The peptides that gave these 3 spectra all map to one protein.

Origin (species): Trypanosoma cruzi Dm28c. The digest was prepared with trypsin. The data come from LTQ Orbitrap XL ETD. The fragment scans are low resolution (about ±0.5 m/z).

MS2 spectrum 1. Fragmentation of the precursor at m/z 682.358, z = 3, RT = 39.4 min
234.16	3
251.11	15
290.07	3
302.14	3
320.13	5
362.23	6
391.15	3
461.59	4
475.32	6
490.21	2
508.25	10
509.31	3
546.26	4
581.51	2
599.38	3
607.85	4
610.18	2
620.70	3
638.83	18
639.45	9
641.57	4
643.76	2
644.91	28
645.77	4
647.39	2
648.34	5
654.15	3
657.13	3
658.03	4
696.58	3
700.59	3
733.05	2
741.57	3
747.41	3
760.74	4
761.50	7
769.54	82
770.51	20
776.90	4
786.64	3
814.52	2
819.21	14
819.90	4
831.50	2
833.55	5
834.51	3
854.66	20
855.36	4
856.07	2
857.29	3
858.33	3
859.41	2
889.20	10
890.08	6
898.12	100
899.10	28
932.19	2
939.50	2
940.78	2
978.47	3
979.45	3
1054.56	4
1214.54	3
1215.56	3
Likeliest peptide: IHSAVPLLC(cam)DQQHAINTK
Match confidence: 0.99
Labelled peaks:
234.16	3	?
251.11	15	b2
290.07	3	?
302.14	3	?
320.13	5	b3-H2O
362.23	6	y3
391.15	3	b4-H2O
461.59	4	?
475.32	6	y4
490.21	2	b5-H2O
508.25	10	b5
509.31	3	b5+i
546.26	4	y5
581.51	2	?
599.38	3	?
607.85	4	y10^2
610.18	2	?
620.70	3	?
638.83	18	y17-H2O^3
639.45	9	?
641.57	4	?
643.76	2	?
644.91	28	y17^3
645.77	4	?
647.39	2	?
648.34	5	?
654.15	3	?
657.13	3	?
658.03	4	?
696.58	3	?
700.59	3	?
733.05	2	?
741.57	3	?
747.41	3	?
760.74	4	?
761.50	7	?
769.54	82	y13^2
770.51	20	?
776.90	4	?
786.64	3	?
814.52	2	?
819.21	14	y14^2
819.90	4	?
831.50	2	b8
833.55	5	?
834.51	3	?
854.66	20	y15^2
855.36	4	?
856.07	2	?
857.29	3	?
858.33	3	?
859.41	2	?
889.20	10	y16-H2O^2
890.08	6	?
898.12	100	y16^2
899.10	28	?
932.19	2	?
939.50	2	y8
940.78	2	?
978.47	3	?
979.45	3	?
1054.56	4	y9
1214.54	3	y10
1215.56	3	y10+i

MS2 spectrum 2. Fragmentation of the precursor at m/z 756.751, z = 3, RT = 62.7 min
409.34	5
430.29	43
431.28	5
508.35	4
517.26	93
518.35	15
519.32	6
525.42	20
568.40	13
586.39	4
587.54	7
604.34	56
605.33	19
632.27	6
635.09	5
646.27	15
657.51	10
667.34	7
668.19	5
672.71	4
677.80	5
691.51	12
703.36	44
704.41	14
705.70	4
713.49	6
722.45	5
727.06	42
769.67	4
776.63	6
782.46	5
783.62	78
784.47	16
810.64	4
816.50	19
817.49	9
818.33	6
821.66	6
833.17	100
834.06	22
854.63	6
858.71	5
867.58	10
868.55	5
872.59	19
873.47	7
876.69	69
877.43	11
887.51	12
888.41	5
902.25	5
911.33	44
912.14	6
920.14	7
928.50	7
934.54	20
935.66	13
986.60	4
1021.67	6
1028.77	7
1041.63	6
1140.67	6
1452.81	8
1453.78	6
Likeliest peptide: LVAQLPQALSTC(cam)VAIVSSPSAR
Match confidence: 0.99
Labelled peaks:
409.34	5	?
430.29	43	y4
431.28	5	y4+i
508.35	4	b5-NH3
517.26	93	y5
518.35	15	y5+i
519.32	6	?
525.42	20	b5
568.40	13	?
586.39	4	y6-H2O
587.54	7	?
604.34	56	y6
605.33	19	y6+i
632.27	6	?
635.09	5	?
646.27	15	?
657.51	10	?
667.34	7	?
668.19	5	?
672.71	4	?
677.80	5	?
691.51	12	b13^2
703.36	44	y7
704.41	14	y7+i
705.70	4	?
713.49	6	?
722.45	5	a7
727.06	42	b14^2
769.67	4	?
776.63	6	?
782.46	5	?
783.62	78	b15^2
784.47	16	?
810.64	4	?
816.50	19	y8
817.49	9	y8+i
818.33	6	?
821.66	6	?
833.17	100	b16^2
834.06	22	?
854.63	6	?
858.71	5	?
867.58	10	b17-H2O^2
868.55	5	?
872.59	19	y17^2
873.47	7	?
876.69	69	b17^2
877.43	11	?
887.51	12	y9
888.41	5	y9+i
902.25	5	?
911.33	44	b18-H2O^2
912.14	6	?
920.14	7	?
928.50	7	?
934.54	20	b9
935.66	13	b9+i
986.60	4	y10
1021.67	6	b10
1028.77	7	y20^2
1041.63	6	?
1140.67	6	?
1452.81	8	b14
1453.78	6	b14+i

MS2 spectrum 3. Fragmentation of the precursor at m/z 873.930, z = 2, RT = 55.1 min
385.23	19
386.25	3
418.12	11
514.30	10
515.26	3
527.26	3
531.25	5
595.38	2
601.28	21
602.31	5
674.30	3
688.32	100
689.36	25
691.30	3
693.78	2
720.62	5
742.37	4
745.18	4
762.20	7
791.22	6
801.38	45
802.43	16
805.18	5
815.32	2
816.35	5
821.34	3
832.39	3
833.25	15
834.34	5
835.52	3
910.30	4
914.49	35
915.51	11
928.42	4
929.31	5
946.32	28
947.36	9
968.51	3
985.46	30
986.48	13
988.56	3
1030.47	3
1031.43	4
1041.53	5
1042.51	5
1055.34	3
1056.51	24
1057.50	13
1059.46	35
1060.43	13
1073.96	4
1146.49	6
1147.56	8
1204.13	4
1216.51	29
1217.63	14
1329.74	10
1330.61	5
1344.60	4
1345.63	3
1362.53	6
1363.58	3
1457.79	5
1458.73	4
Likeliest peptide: C(cam)EQLC(cam)AALISSEPLR
Match confidence: 0.99
Labelled peaks:
385.23	19	y3
386.25	3	y3+i
418.12	11	b3
514.30	10	y4
515.26	3	y4+i
527.26	3	?
531.25	5	b4
595.38	2	?
601.28	21	y5
602.31	5	y5+i
674.30	3	b5-NH3
688.32	100	y6
689.36	25	y6+i
691.30	3	b5
693.78	2	?
720.62	5	?
742.37	4	?
745.18	4	b6-NH3
762.20	7	b6
791.22	6	?
801.38	45	y7
802.43	16	y7+i
805.18	5	?
815.32	2	b7-H2O
816.35	5	b7-NH3
821.34	3	?
832.39	3	?
833.25	15	b7
834.34	5	b7+i
835.52	3	?
910.30	4	?
914.49	35	y8
915.51	11	y8+i
928.42	4	b8-H2O
929.31	5	b8-NH3
946.32	28	b8
947.36	9	b8+i
968.51	3	y9-NH3
985.46	30	y9
986.48	13	y9+i
988.56	3	?
1030.47	3	?
1031.43	4	a9
1041.53	5	b9-H2O
1042.51	5	b9-NH3
1055.34	3	?
1056.51	24	y10
1057.50	13	y10+i
1059.46	35	b9
1060.43	13	b9+i
1073.96	4	?
1146.49	6	b10
1147.56	8	?
1204.13	4	?
1216.51	29	y11 or b11-NH3
1217.63	14	?
1329.74	10	y12
1330.61	5	y12+i
1344.60	4	b12-H2O
1345.63	3	?
1362.53	6	b12
1363.58	3	b12+i
1457.79	5	y13
1458.73	4	y13+i

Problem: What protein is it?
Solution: Importin N-terminal domain-containing protein (TCDM_07317, V5BAA2).

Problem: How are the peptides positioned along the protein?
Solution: LVAQLPQALSTCVAIVSSPSAR (199-220), CEQLCAALISSEPLR (262-276), IHSAVPLLCDQQHAINTK (436-453).

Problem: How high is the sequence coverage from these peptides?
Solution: 55/577 residues (10%).